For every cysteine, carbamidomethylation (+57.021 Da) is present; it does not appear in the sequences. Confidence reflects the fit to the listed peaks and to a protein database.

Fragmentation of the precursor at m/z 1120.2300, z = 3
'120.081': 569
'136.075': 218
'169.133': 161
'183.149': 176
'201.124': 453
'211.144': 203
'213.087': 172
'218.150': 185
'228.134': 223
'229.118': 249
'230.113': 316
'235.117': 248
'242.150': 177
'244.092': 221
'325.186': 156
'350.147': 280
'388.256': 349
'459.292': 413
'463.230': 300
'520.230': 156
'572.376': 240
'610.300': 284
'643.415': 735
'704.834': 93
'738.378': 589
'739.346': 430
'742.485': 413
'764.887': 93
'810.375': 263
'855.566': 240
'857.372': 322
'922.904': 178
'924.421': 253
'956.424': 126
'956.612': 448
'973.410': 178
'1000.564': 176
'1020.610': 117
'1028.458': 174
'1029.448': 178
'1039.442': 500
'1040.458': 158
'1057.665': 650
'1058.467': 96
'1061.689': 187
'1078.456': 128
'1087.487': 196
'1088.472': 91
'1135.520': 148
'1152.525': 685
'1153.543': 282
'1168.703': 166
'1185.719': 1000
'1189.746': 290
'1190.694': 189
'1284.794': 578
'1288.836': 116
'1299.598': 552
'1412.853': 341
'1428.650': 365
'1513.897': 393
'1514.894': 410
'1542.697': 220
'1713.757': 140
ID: PHDIFEANDLFENGNMTQ(+0.98)VQTTLVALAGLAK
Estimated probability: 0.55
Other contenders: PHDIFEANDLFENGNMTQVQTTLVALAGLAK at M+1 - 0.40
Protein match: Calponin-3 (CNN3, Q15417)
Protein positions: 100-130
Species: Homo sapiens
Neutral mass: 3357.668 Da
Fragment assignments, taking the likeliest candidate: 120.081 (F immonium), 201.124 (y2-NH3), 218.150 (y2), 228.134 (internal VQ), 229.118 (internal DI), 230.113 (internal QT), 235.117 (b2), 242.150 (internal LAG), 244.092 (internal EN), 350.147 (b3), 388.256 (y4), 459.292 (y5), 463.230 (b4), 520.230 (b9++), 572.376 (y6), 610.300 (b5), 643.415 (y7), 739.346 (b6), 742.485 (y8), 810.375 (b7), 855.566 (y9), 857.372 (b15++), 922.904 (b16++), 924.421 (b8), 956.612 (y10), 973.410 (b17++), 1029.448 (b18-NH3++), 1039.442 (b9), 1057.665 (y11), 1078.456 (b19-H2O++), 1087.487 (b19++), 1135.520 (b10-NH3), 1152.525 (b10), 1168.703 (y12-NH3), 1185.719 (y12), 1284.794 (y13), 1299.598 (b11), 1428.650 (b12), 1514.894 (y15), 1542.697 (b13), 1713.757 (b15)

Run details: Material from Homo sapiens was analysed. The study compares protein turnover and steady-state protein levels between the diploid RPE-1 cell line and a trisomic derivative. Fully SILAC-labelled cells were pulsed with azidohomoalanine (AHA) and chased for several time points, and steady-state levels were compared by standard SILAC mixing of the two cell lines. Recorded for this sample: strain: RPE-1; material: cells; time: 2 h chase. Proteins were digested with trypsin. How were the ions fragmented? By HCD.